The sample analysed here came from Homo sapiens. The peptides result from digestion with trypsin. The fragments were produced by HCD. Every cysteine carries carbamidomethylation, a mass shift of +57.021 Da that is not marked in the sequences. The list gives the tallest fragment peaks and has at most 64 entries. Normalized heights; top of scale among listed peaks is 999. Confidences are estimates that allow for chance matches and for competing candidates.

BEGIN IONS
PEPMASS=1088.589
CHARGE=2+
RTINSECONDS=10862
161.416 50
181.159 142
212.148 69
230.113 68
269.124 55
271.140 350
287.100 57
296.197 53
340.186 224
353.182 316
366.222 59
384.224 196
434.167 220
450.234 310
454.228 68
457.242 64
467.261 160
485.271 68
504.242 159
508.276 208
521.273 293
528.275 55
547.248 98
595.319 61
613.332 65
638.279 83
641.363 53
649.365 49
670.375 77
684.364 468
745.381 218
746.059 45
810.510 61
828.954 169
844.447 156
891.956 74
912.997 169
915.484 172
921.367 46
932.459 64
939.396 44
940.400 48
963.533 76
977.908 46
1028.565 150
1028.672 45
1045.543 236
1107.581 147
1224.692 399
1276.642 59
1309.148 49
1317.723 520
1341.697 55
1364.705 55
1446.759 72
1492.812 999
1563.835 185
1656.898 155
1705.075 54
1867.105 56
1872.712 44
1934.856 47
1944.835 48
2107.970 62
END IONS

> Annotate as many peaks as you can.
internal TQ (230.113) | internal PGN (269.124) | b3 (271.140) | b4 (384.224) | b5-18 (467.261) | b5 (485.271) | y4 (504.242) | b6-18 (595.319) | b6 (613.332) | b7 (684.364) | y6 (745.381) | y7 (844.447) | y8 (915.484) | y9 (1028.565) | y11 (1224.692) | y14 (1492.812) | y15 (1563.835)

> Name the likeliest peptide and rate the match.
(carb)-LGGLTQAPGNPVLAVQINQDK
Confidence in the match: 99%
Runners-up: -

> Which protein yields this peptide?
Splicing factor U2AF 65 kDa subunit (U2AF2, P26368), residues 175 to 195.